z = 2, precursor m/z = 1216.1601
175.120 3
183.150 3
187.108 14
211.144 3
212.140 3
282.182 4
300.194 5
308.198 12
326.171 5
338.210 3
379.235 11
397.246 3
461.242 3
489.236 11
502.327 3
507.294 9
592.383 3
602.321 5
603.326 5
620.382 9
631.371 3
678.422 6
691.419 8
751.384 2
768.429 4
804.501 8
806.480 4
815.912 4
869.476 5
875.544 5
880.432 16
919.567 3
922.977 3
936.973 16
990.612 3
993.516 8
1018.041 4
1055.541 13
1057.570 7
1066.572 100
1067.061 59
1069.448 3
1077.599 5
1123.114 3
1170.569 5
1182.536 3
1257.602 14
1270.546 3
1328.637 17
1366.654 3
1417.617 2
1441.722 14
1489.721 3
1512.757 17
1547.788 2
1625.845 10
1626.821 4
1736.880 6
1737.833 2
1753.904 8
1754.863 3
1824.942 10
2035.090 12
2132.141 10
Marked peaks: {"183.150": "int. LP-CO", "187.108": "b(2)", "211.144": "int. LP", "282.182": "b(3)-H2O", "300.194": "b(3)", "308.198": "int. LPP", "379.235": "b(4)-H2O", "397.246": "b(4)", "502.327": "y(4)", "507.294": "int. PPLAQ", "620.382": "int. PPLAQL", "631.371": "y(5)", "678.422": "b(7)", "768.429": "y(6)", "806.480": "b(8)", "869.476": "y(7)", "919.567": "b(9)", "990.612": "b(10)", "1018.041": "y(19)²⁺", "1055.541": "y(9)", "1057.570": "y(20)-H2O²⁺", "1066.572": "y(20)²⁺", "1123.114": "y(21)²⁺", "1170.569": "y(10)", "1257.602": "y(11)", "1328.637": "y(12)", "1441.722": "y(13)", "1512.757": "y(14)", "1625.845": "y(15)", "1736.880": "y(16)-NH3", "1753.904": "y(16)", "1824.942": "y(17)", "2035.090": "y(19)", "2132.141": "y(20)"}
Assignment: SVLPPLAQLALASDGETHEELLK, probability 99%
PTMs: none
Formula: C108H179N27O36
Bond coverage: 16 of 22
Measured neutral mass: 2430.306 Da
Order not fixed by the main ion series: S1-V2, P5-L6, G15-E16, E20-K23

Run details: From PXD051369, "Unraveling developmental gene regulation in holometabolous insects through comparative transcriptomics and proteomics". The analysed material came from Bombyx mori. Conditions of this sample: material: whole animal; time: pupa, day 3 post-pupation; stage: pupa. Digested with trypsin. Acquisition: HCD on Orbitrap Exploris 480.